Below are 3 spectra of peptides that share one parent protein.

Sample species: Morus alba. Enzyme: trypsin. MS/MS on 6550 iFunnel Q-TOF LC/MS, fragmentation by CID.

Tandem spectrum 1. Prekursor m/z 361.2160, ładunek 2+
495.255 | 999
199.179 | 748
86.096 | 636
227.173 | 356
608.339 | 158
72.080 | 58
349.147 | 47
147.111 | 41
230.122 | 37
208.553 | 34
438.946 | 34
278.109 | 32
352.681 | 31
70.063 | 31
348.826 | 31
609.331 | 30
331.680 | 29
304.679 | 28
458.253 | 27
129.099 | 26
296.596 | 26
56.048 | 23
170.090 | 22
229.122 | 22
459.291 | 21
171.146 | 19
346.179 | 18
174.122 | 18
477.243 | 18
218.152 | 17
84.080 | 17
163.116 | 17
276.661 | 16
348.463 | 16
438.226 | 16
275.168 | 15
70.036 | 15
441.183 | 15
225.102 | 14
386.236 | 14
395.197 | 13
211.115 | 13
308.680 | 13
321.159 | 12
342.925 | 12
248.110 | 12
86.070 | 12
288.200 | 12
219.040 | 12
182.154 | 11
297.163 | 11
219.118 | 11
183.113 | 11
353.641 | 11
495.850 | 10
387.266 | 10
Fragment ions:
ion	m/z
y5	495.26
a2	199.18
Imm-L/I	86.10
b2	227.17
y6	608.34
int GYGA	349.15
y1	147.11
y6^2	304.68
y2	218.15
Imm-K-17	84.08
y4	438.23
y3	275.17
Suggested sequence: LIGYGAK 98%

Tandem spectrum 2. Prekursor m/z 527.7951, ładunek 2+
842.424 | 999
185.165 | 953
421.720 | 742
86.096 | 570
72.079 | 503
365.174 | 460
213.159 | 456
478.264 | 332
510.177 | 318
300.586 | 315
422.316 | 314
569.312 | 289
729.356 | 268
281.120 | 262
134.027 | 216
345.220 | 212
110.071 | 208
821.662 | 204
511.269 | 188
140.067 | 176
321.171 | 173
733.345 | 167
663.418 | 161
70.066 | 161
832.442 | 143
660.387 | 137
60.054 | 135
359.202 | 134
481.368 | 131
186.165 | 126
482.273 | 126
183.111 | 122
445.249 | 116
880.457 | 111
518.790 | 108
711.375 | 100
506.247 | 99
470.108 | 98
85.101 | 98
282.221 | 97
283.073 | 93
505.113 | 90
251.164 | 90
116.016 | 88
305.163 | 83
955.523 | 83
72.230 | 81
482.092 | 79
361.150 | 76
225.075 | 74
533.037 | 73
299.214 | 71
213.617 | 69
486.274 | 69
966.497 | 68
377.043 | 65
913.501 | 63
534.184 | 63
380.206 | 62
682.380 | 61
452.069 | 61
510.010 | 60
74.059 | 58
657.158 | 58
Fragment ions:
ion	m/z
y7	842.42
a2	185.17
y7^2	421.72
Imm-L/I	86.10
Imm-V	72.08
y6^2	365.17
b2	213.16
y8^2	478.26
y5	569.31
y6	729.36
y3	345.22
Imm-H	110.07
b8	880.46
prec-18^2	518.79
y8	955.52
b4	486.27
Suggested sequence: VILC[Carbamidomethyl]SHLGR 99%

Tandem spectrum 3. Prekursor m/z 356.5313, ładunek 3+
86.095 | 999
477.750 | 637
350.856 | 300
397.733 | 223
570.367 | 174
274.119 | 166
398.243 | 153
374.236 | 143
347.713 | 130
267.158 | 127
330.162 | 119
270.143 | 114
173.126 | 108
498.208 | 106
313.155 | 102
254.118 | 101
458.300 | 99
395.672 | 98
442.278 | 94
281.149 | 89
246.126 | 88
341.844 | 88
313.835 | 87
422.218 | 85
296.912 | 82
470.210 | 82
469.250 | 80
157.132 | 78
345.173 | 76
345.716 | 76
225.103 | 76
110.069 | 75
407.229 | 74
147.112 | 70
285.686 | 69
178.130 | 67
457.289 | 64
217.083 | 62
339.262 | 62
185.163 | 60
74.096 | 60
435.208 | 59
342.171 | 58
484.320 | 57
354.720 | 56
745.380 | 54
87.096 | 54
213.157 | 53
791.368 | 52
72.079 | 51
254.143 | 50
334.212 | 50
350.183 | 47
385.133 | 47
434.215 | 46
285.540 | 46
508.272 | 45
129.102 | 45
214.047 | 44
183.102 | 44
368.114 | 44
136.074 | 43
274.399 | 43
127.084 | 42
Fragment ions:
ion	m/z
Imm-L/I	86.10
y8^2	477.75
prec-17^3	350.86
y7^2	397.73
y5	570.37
b2	274.12
b4	498.21
a2	246.13
Imm-H	110.07
y1	147.11
y5^2	285.69
y4	457.29
y1-18	129.10
Suggested sequence: LC[Carbamidomethyl]SHLGRPK 95%

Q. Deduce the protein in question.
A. Phosphoglycerate kinase (L484_003013, W9QWX1, Morus notabilis).

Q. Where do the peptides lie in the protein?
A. LIGYGAK (52-58), VILCSHLGR (59-67), LCSHLGRPK (61-69).

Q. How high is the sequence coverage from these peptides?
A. 18 of 401 amino acid residues (4%).